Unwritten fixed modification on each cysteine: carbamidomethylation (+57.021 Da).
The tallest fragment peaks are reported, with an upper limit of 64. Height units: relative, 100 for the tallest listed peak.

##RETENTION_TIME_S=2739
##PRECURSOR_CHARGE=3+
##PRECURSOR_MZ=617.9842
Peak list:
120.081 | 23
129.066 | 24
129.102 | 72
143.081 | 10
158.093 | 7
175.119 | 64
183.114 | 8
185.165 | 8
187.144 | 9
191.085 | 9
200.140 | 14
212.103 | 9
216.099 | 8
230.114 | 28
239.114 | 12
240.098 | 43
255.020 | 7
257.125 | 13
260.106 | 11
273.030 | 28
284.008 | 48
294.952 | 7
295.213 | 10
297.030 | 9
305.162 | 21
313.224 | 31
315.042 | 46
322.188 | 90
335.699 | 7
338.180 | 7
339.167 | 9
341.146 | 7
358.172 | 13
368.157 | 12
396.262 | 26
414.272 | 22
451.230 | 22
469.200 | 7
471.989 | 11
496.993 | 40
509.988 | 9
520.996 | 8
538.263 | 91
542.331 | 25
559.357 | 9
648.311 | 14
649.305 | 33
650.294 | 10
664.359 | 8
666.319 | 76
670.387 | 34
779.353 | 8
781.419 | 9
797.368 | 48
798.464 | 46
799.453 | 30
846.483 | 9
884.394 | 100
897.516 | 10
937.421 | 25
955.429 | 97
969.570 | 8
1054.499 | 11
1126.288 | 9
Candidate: KALTQQQVASMQSQ[Deamidated]FR
Reliability: 0.99
Modifications: deamidation on Q14
Monoisotopic mass: 1850.9309 Da
Backbone bonds with an ion: 14 of 15
Precursor neutral mass: 1850.931 Da
Fragment assignments:
- immonium F, 120.081
- y1-NH3, 158.093
- y1, 175.119
- b2-NH3, 183.114
- b2, 200.140
- internal TQ-H2O, 212.103
- internal QS, 216.099
- internal TQ, 230.114
- internal QQ, 257.125
- internal MQ, 260.106
- b3-H2O, 295.213
- y2-NH3, 305.162
- b3, 313.224
- y2, 322.188
- b6 2+, 335.699
- internal TQQ, 358.172
- b4-H2O, 396.262
- b4, 414.272
- y3, 451.230
- y4, 538.263
- b5, 542.331
- y5-H2O, 648.311
- y5, 666.319
- b6, 670.387
- y6-H2O, 779.353
- b7-NH3, 781.419
- y6, 797.368
- y7, 884.394
- b8, 897.516
- y8-H2O, 937.421
- y8, 955.429
- y9, 1054.499

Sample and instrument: This one is from Homo sapiens. Fragmentation was done with HCD.